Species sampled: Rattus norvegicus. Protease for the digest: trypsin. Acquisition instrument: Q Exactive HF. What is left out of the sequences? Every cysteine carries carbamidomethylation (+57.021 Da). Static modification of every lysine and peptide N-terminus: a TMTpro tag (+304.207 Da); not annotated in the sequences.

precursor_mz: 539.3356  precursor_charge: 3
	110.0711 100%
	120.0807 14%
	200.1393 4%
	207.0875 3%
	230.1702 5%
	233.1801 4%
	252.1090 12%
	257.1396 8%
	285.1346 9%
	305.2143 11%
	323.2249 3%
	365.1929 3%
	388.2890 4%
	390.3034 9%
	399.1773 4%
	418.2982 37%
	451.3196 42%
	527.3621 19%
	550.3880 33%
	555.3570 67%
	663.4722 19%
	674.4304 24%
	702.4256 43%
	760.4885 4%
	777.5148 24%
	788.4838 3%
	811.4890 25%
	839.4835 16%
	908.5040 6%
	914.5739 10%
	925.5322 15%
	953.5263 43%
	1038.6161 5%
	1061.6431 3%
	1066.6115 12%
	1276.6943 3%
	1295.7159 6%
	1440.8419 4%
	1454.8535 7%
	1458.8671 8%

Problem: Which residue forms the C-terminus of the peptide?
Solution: Lysine, i.e. K.

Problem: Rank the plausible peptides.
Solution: LHFHNLVK
Probability correct: 99%

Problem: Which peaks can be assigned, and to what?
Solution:
451.3196: y1
550.3880: y2
663.4722: y3
777.5148: y4
914.5739: y5
1061.6431: y6
418.2982: b1
555.3570: b2
702.4256: b3
839.4835: b4
953.5263: b5
1066.6115: b6
760.4885: y4-NH3
390.3034: a1
527.3621: a2
674.4304: a3
811.4890: a4
925.5322: a5
1038.6161: a6
252.1090: HN internal
257.1396: HF-CO internal
285.1346: HF internal
365.1929: HNL internal
399.1773: FHN internal
110.0711: Imm-H
120.0807: Imm-F
305.2143: cleaved tag